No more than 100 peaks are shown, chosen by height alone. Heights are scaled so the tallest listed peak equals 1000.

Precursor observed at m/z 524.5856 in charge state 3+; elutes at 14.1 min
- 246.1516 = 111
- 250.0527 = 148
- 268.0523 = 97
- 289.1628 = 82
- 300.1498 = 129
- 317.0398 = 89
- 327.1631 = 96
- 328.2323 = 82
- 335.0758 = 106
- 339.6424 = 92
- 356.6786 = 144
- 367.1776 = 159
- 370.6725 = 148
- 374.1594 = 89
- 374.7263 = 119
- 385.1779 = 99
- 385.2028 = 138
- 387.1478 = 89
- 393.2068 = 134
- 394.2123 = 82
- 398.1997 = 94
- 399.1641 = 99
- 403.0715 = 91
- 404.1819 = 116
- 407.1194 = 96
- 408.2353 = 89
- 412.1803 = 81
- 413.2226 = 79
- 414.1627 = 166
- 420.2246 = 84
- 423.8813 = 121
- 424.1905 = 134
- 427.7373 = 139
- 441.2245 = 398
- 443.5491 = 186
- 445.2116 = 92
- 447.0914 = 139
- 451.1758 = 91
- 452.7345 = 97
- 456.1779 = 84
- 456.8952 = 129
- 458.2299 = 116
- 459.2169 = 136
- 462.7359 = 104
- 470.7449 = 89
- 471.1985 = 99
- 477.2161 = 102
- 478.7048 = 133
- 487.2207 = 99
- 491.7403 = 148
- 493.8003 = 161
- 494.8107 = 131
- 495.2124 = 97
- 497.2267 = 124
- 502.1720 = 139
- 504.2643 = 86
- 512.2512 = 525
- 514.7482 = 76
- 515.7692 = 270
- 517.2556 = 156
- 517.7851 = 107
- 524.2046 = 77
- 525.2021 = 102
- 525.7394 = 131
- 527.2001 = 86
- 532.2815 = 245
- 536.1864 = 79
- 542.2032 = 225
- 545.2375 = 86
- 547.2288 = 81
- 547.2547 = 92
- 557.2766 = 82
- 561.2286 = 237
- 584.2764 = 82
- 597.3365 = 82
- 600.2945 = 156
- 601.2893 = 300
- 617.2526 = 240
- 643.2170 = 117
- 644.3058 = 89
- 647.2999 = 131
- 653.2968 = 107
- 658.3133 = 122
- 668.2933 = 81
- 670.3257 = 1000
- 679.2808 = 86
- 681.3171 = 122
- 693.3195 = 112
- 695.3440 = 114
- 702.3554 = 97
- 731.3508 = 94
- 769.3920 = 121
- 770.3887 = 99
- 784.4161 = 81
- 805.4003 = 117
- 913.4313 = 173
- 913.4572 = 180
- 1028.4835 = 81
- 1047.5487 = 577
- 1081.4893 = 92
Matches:
* VSGQTADGSVASAHER (99%)
Modified residues: none | Monoisotopic mass: 1570.7336 Da | Precursor error: +0.9 ppm | Share of listed intensity explained: 24% | Bonds covered: 9 of 15 | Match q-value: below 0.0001 | Protein match: Protein-glutamine gamma-glutamyltransferase-like C-terminal domain-containing protein (CCNA_03887, A0A0H3IA71)
Marked peaks: 300.1498 = y5++; 385.2028 = y7++; 424.1905 = y3-NH3; 441.2245 = y3; 443.5491 = y13+++; 512.2512 = y4; 514.7482 = y10++; 653.2968 = y6-NH3; 670.3257 = y6; 693.3195 = y14++; 769.3920 = y7; 770.3887 = y7 iso1; 913.4572 = y9; 1028.4835 = y10; 1081.4893 = y11-H2O

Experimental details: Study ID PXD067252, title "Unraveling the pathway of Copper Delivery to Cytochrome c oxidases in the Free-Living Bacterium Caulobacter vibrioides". Source species: Caulobacter vibrioides NA1000. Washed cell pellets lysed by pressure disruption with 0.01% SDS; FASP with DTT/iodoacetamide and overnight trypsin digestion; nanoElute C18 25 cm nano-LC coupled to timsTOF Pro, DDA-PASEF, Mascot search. Recorded for this sample: strain: NA1000; material: whole cells. The proteins had been digested by trypsin. The measurements were made on timsTOF Pro.